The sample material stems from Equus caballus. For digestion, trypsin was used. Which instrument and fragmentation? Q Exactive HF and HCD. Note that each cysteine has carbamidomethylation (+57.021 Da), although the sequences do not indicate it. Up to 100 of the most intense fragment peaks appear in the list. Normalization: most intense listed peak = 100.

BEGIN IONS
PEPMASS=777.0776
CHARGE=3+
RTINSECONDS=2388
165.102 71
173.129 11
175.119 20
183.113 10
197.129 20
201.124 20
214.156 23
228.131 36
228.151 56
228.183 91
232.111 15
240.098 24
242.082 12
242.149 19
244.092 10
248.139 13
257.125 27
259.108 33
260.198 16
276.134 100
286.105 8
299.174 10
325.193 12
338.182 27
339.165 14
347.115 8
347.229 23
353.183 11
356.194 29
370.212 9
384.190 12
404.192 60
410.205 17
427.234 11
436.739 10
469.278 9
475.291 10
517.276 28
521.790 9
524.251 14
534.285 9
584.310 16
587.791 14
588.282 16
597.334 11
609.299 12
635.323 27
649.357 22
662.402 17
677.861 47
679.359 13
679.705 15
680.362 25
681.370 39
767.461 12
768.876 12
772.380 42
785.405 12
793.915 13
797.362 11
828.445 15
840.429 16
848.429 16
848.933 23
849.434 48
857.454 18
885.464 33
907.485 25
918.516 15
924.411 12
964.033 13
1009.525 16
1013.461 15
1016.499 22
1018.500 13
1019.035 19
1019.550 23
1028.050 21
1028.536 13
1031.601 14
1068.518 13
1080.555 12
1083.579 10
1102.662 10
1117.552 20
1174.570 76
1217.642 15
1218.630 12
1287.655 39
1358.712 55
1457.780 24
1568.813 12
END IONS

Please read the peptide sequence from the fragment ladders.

The precursor ion (m/z 777.0776, charge 3+) has a neutral mass of 2328.211 Da.

From the C-terminus, the y series, with water plus one proton (19.018) as its origin:
y2 260.198: +241.180 = a gap, perhaps K + L/I
y3 347.229: +87.031 = S
y4 475.291: +128.062 = Q
y5 635.323: +160.032 = C(+57.02)
y6 772.380: +137.057 = H
y7 885.464: +113.084 = L/I
y8 1016.499: +131.035 = M
y9 1117.552: +101.053 = T
y10 1174.570: +57.018 = G
y11 1287.655: +113.085 = L/I
y12 1358.712: +71.057 = A
y13 1457.780: +99.068 = V
From the final y ion to the whole peptide (MH+): 871.44 = a gap that this step does not resolve

From a start of one proton (1.007), the b ions read from the N-terminal end:
b2 276.134: +275.127 = a gap, perhaps F + Q, or K + M(+15.99)
b3 404.192: +128.058 = Q
b4 517.276: +113.084 = L/I

Across the two ladders, b 517.276 to the complement of y 1457.780: 355.17 = a gap that this step does not resolve

These steps get as far as {275.127}QL{355.17}VALGTMLHCQS{241.180}, leaving the gaps open. I and L are not distinguished.

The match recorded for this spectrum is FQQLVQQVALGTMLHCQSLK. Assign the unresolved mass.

275.127 Da is FQ, whose residues add up to 275.127.
355.17 Da is VQQ, whose residues add up to 355.186.
241.180 Da is LK, whose residues add up to 241.179.
Whole peptide: calculated 2328.208 Da, measured 2328.211.

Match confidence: firm, 99%
Assignments: {"276.134": "b2+", "1174.570": "y10+", "404.192": "b3+", "1358.712": "y12+", "772.380": "y6+", "1287.655": "y11+", "885.464": "y7+", "259.108": "b2-NH3+", "356.194": "internal VQQ", "517.276": "b4+", "635.323": "y5+", "1457.780": "y13+", "347.229": "y3+", "848.933": "y15-NH3++", "1016.499": "y8+", "1117.552": "y9+", "1019.035": "y18-NH3++", "242.149": "internal ALG", "857.454": "y15++", "848.429": "y15-H2O++", "260.198": "y2+", "587.791": "y10++", "248.139": "a2+", "1568.813": "y14-NH3+", "427.234": "internal QQVA", "299.174": "internal QVA", "475.291": "y4+", "370.212": "internal QQL", "469.278": "internal QQLV"}
Likely also present: SLHDALCVLAQTVK, charge 2, m/z 777.92; its peaks: b2+ 201.124, b3+ 338.182, b5+ 524.251, b7+ 797.362, y8+ 918.516, y9+ 1031.601, b10+ 1080.555